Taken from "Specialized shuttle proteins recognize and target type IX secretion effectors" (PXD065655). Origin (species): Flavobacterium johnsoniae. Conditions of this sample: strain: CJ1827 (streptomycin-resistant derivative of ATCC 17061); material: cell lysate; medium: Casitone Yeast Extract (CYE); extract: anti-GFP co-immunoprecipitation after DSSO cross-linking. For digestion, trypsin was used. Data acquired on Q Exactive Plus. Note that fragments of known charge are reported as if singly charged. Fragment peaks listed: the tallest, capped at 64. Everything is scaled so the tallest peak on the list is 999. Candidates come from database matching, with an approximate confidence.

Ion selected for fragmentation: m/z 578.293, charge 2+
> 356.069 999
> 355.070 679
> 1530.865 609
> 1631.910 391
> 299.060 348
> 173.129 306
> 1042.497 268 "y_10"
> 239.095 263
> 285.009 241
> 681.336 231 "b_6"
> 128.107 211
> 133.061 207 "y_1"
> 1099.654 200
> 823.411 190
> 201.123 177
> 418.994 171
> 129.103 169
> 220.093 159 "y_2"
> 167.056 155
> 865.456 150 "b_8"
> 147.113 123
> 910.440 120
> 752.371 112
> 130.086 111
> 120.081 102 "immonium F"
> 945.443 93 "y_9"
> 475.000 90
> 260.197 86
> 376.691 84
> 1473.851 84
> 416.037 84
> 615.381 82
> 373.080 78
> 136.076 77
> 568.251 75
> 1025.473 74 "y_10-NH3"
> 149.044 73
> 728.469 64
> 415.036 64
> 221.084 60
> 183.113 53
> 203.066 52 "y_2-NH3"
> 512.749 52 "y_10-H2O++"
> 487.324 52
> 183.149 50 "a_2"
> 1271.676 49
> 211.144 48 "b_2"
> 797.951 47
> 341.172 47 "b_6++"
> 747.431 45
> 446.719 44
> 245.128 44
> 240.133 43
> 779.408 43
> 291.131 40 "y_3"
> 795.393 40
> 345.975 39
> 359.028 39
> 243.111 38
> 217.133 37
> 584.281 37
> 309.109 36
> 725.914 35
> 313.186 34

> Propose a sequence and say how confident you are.
IPFADHIAASN
P(correct): 95%

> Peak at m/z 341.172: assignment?
m/z 341.172 is identified as b_6++, representing the first 6 residues (IPFADH), charge 2+.

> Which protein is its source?
Exopolyphosphatase (BKM63_10450, A0A1J7BTM3), residues 65 to 75 (not unique: other genes encoding it, 1).

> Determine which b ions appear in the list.
b2, b6 and b8.